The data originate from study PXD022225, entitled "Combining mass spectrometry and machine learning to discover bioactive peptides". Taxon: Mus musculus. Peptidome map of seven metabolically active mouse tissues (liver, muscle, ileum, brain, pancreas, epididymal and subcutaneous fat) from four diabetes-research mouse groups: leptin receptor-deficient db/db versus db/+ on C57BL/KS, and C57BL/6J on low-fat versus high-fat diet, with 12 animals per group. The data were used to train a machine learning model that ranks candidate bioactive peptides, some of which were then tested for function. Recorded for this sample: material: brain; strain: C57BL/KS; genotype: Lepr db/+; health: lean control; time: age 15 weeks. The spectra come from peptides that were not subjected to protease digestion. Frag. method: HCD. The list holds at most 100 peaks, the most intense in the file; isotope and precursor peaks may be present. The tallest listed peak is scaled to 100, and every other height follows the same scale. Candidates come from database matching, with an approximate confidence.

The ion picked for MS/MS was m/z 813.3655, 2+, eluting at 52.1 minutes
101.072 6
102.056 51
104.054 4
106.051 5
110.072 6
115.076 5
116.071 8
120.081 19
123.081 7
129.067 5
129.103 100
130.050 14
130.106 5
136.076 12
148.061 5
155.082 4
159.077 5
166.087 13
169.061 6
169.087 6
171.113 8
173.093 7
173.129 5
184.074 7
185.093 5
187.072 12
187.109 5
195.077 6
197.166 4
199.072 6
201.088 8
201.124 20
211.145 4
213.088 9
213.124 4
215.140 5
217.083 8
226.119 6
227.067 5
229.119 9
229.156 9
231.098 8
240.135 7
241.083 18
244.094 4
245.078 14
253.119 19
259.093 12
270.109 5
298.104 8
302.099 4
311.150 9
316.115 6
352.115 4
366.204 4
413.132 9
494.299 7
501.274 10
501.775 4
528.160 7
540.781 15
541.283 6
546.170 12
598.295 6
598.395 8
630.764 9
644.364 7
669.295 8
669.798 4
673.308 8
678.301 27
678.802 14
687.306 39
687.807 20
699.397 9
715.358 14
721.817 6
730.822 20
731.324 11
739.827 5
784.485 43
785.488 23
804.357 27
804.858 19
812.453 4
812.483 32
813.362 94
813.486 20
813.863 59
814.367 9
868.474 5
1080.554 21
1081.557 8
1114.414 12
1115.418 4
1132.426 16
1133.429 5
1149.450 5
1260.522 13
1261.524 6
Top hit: EGEDDPDRSMKLSF
Confidence: high
Modifications: none; Chemical formula: C67H104N18O27S; Theoretical neutral mass: 1624.7039 Da; Precursor mass error: +7.7 ppm; Intensity explained: 58%; Cleavages seen: 9 of 13; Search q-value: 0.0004; Precursor neutral mass: 1624.716 Da; Stretches of unproven order: E1-G2, P6-D7, R8-M10
Annotated peaks:
- a1, 102.056
- immonium M, 104.054
- immonium F, 120.081
- a2, 159.077
- y1, 166.087
- b2-H2O, 169.061
- int(LS-CO), 173.129
- int(DP-CO), 185.093
- b2, 187.072
- int(LS), 201.124
- int(DP), 213.088
- int(ED-CO), 217.083
- int(ED-H2O), 227.067
- int(ED), 245.078
- y2, 253.119
- b3-H2O, 298.104
- int(GED), 302.099
- b3, 316.115
- y3, 366.204
- b4-H2O, 413.132
- y4, 494.299
- b5-H2O, 528.160
- y9 2+, 540.781
- y9 2+ M+1, 541.283
- b5, 546.170
- y10 2+, 598.295
- b11 2+, 630.764
- b12-H2O 2+, 678.301
- b12-H2O 2+ M+1, 678.802
- b12 2+, 687.306
- b12 2+ M+1, 687.807
- int(PDRSMK), 715.358
- b13-H2O 2+, 721.817
- b13 2+, 730.822
- b13 2+ M+1, 731.324
- precursor-H2O 2+, 804.357
- precursor-H2O 2+ M+1, 804.858
- precursor 2+, 813.362
- precursor 2+ M+1, 813.863
- precursor 2+ M+2, 814.367
- y7, 868.474
- y9, 1080.554
- y9 M+1, 1081.557
- b10-H2O, 1114.414
- b10-H2O M+1, 1115.418
- b10, 1132.426
- b10 M+1, 1133.429
- b11, 1260.522
- b11 M+1, 1261.524